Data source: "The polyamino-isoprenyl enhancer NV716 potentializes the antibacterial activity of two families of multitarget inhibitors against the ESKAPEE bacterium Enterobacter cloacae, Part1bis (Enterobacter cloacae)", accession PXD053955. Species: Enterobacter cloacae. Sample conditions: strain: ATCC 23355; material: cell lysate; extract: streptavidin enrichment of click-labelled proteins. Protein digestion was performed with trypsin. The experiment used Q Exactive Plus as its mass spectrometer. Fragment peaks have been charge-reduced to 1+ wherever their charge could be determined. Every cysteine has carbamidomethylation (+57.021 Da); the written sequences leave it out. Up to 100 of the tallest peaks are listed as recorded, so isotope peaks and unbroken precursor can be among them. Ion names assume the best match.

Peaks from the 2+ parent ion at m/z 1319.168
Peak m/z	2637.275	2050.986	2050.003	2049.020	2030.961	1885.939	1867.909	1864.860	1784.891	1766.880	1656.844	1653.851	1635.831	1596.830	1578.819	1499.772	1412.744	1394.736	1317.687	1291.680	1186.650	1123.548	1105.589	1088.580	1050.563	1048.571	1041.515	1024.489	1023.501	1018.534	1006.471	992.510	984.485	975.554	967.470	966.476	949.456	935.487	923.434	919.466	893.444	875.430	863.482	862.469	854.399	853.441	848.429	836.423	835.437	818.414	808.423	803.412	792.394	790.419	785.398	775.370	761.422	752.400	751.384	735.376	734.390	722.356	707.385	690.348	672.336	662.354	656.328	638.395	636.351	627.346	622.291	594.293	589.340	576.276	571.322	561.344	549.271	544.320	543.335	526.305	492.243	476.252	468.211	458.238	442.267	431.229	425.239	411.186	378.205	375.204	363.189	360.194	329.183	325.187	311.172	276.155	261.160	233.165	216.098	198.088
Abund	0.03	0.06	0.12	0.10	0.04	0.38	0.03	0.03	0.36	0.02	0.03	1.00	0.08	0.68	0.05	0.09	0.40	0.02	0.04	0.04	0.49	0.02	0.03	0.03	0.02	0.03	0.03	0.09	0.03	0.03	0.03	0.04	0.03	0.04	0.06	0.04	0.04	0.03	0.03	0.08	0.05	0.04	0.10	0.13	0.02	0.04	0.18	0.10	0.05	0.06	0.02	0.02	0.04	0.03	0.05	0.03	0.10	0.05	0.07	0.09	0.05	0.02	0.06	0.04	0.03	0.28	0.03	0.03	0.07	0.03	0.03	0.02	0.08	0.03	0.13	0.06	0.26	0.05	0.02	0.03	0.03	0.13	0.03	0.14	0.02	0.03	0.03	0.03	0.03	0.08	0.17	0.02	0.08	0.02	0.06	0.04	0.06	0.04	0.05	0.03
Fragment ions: 1653.851 y15, 1596.830 y14, 1186.650 y10, 1412.744 y12, 1885.939 y17, 1784.891 y16, 662.354 y5, 549.271 y4, 363.189 y3, 458.238 b4-H2O, 862.469 y7, 476.252 b4, 571.322 b5-H2O, 836.423 b7-NH3, 2049.020 y18, 761.422 y6, 735.376 b6-NH3, 1024.489 b9-NH3, 1499.772 y13, 329.183 int(LNT), 1635.831 y15-H2O, 589.340 b5, 375.204 b3, 967.470 b8-NH3, 261.160 b2, 561.344 a5, 311.172 int(LNT-H2O), 216.098 int(NT), 752.400 b6, 835.437 b7-H2O, 734.390 b6-H2O, 1578.819 y14-H2O, 975.554 y8, 853.441 b7, 276.155 y2, 966.476 b8-H2O, 233.165 a2, 378.205 int(TLY), 1023.501 b9-H2O, 1041.515 b9, 198.088 int(NT-H2O), 411.186 int(PSPE), 492.243 int(NTLY), 984.485 b8, 360.194 int(TLY-H2O), 325.187 int(PNI), 442.267 int(LNTL), 1766.880 y16-H2O, 1394.736 y12-H2O, 1123.548 y20-NH3^2
Rank 1: FLNTLYTMGPSPEPNITVLWSEK
Est. probability: 0.99
Modifications: none; Formula: C122H185N27O36S; Explained intensity: 75%; Bond coverage: 18 of 22; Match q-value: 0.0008